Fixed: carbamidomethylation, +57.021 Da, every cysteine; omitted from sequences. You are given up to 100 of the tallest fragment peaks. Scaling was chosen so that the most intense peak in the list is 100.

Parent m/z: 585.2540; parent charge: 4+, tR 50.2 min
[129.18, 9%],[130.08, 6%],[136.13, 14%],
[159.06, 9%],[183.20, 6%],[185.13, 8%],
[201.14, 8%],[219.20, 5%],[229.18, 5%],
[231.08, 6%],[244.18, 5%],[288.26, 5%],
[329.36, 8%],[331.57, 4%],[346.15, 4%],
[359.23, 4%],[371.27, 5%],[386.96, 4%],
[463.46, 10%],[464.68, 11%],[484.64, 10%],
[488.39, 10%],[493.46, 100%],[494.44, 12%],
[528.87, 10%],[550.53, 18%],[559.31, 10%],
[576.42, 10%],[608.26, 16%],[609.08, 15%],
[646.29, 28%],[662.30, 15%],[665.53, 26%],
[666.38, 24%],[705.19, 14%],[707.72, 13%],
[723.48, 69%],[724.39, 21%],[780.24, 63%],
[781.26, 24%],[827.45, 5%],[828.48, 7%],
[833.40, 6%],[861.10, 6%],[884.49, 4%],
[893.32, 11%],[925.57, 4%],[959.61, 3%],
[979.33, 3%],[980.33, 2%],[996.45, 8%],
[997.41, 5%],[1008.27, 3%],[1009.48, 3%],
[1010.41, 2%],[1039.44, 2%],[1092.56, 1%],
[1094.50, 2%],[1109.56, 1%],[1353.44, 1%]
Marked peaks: [(371.27, "y6++"), (493.46, "y8++ +PF"), (608.26, "y10++ +DD"), (665.53, "b5"), (893.32, "b7 +DI"), (1353.44, "b11"), (828.48, "y14-H2O++"), (244.18, "a2"), (359.23, "a3"), (550.53, "b4 or y9++"), (723.48, "y12++ or y6-H2O"), (780.24, "y13++ or b6"), (136.13, "Imm-Y")]
Top candidate: DRDYDDIDDDDPFNPQARR [0.99]
Mods: none
Share of listed intensity explained: 47%
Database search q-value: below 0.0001
Taxon: Mus musculus
Precursor neutral mass: 2336.987 Da
Order taken from the database: D1-D5, D6-I7, P12-F13, N14-R19

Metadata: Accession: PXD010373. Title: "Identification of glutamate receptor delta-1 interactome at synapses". The material is from Mus musculus. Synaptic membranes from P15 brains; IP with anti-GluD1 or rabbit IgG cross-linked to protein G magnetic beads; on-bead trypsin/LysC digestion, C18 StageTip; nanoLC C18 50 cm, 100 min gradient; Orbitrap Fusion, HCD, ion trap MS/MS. Experimental condition: strain: Swiss; material: brain synaptic membrane fraction; time: postnatal day 15; extract: immunoprecipitation, on-bead tryptic digest. The enzyme used for digestion was trypsin. The mass spectrometer used was Orbitrap Fusion Lumos, with HCD as the fragmentation method. The fragment scans are low resolution (about ±0.5 m/z).